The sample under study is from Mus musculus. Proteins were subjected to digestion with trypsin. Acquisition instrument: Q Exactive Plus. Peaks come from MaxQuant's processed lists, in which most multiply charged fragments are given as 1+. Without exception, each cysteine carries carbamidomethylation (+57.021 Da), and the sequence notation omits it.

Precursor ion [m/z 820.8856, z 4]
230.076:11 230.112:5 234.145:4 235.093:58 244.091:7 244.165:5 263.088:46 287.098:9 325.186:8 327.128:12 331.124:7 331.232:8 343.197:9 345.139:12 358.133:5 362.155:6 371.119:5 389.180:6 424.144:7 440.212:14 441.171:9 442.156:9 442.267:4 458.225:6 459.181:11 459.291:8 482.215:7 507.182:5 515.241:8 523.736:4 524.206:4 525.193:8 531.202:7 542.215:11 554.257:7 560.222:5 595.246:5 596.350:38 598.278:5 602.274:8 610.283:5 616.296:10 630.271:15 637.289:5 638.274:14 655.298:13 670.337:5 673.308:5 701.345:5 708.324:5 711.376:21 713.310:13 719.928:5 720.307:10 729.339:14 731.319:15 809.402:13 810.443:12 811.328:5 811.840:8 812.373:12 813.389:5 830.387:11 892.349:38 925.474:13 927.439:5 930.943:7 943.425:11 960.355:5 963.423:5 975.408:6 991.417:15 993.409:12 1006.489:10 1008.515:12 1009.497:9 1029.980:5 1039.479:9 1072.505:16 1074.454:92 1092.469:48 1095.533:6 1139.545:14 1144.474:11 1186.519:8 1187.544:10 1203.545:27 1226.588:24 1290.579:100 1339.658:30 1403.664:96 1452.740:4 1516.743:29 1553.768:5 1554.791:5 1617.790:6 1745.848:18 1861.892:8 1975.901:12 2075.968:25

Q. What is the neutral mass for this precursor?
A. 3279.513 Da, the result of (m/z minus 1.00728) times 4.

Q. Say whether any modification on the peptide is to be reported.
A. Yes, record oxidation on M22.

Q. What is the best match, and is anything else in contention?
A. MMVDKDGDVTITNDGATILSMM[Oxidation]DVDHQIAK
Confidence: almost certain, 98%

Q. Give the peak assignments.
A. 230.076 -> internal-ND, 230.112 -> internal-GAT, 235.093 -> a2, 244.091 -> internal-DGA, 263.088 -> b2, 287.098 -> internal-NDG, 331.124 -> internal-TND, 331.232 -> y3, 343.197 -> internal-VDK, 345.139 -> internal-DGAT, 358.133 -> internal-NDGA, 362.155 -> b3, 442.267 -> y4-NH3, 458.225 -> internal-VDKD, 459.291 -> y4, 596.350 -> y5, 602.274 -> y10^2, 711.376 -> y6, 720.307 -> b6, 809.402 -> y14^2, 810.443 -> y7, 892.349 -> b8, 925.474 -> y8, 930.943 -> y17^2, 963.423 -> a9, 991.417 -> b9, 1029.980 -> y19-NH3^2, 1039.479 -> b20^2, 1072.505 -> y9, 1074.454 -> b10-H2O, 1092.469 -> b10, 1139.545 -> y10-CH4SO, 1186.519 -> y10-NH3, 1187.544 -> b11-H2O, 1203.545 -> y10, 1290.579 -> y11, 1339.658 -> y12-CH4SO, 1403.664 -> y12, 1452.740 -> y13-CH4SO, 1516.743 -> y13, 1617.790 -> y14, 1745.848 -> y16, 2075.968 -> y19

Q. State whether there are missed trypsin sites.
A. 1, on the C-terminal side of K5.

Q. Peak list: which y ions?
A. y3, y4, y5, y6, y7, y8, y9, y10, y11, y12, y13, y14, y16, y17 and y19.

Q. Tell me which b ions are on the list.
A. b2, b3, b6, b8, b9, b10 and b20.